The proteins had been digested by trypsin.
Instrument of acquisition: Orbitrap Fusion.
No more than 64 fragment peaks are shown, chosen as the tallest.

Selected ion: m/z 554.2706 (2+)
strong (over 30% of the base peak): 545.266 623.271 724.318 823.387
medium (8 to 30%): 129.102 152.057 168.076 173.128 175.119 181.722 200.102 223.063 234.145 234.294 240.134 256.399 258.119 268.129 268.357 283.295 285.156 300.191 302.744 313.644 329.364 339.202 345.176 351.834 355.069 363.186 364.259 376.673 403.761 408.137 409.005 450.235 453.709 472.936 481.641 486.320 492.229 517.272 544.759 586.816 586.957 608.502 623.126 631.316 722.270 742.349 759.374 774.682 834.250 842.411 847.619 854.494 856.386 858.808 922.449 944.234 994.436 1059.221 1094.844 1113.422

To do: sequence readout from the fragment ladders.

From precursor m/z 554.2706 and charge 2+, the neutral mass comes to 1106.527 Da.

y ladder, read from the C-terminal end, beginning with water plus a proton (19.018):
y2 234.145: +215.127 = maybe K + S; order not shown
y3 363.186: +129.041 = E
y4 492.229: +129.043 = E
y5 623.271: +131.042 = M
y6 724.318: +101.047 = T
y7 823.387: +99.069 = V
y8 922.449: +99.062 = V
Subtracting the last y ion from MH+: 185.08 = maybe A + N, or G + Q; order not shown

What the steps support is {185.08}VVTMEE{215.127}; they leave the rest open.

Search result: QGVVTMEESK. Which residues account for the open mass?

185.08 Da is QG, whose residues add up to 185.080.
215.127 Da is SK, whose residues add up to 215.127.
Peptide mass: 1106.528 Da (calculated).

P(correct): 99%
Fragment annotation: {"129.102": "y1-18", "168.076": "b2-18", "234.145": "y2", "268.129": "b3-17", "285.156": "b3", "300.191": "int. VVT", "345.176": "y3-18", "363.186": "y3", "492.229": "y4", "545.266": "p-18(2+)", "623.271": "y5", "724.318": "y6", "823.387": "y7", "856.386": "b8-18", "922.449": "y8"}